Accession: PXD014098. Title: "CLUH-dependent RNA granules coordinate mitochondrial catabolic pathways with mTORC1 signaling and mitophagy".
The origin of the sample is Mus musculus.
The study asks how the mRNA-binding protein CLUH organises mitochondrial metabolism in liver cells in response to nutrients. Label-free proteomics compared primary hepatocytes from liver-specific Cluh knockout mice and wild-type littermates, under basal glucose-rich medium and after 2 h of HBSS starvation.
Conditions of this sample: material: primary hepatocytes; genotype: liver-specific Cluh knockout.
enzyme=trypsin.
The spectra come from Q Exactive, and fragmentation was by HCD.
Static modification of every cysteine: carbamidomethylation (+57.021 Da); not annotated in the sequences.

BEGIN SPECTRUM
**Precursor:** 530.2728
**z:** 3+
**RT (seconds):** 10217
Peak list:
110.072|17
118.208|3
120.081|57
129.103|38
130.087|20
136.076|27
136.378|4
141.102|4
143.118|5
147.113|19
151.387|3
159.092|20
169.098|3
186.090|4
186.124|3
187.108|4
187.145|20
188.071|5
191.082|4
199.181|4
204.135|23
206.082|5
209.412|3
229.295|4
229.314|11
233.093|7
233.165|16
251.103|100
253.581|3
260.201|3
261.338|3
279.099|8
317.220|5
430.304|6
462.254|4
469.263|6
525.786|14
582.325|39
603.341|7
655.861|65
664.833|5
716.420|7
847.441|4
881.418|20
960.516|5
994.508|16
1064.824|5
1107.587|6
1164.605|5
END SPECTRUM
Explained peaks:
| m/z | ion |
|---|---|
| 120.081 | immonium F |
| 129.103 | y_1-H2O |
| 130.087 | y_1-NH3 |
| 136.076 | immonium Y |
| 147.113 | y_1 |
| 186.124 | y_2-H2O |
| 187.108 | y_2-NH3 |
| 204.135 | y_2 |
| 251.103 | a_2 |
| 279.099 | b_2 |
| 317.220 | y_3 |
| 430.304 | y_4 |
| 525.786 | y_9++ |
| 582.325 | y_10++ |
| 655.861 | y_11++ |
Sequence: DYFLFRDSDILGK
ID confidence: 0.99
PTMs: none | Calculated mass: 1587.7933 Da | Intensity explained: 64%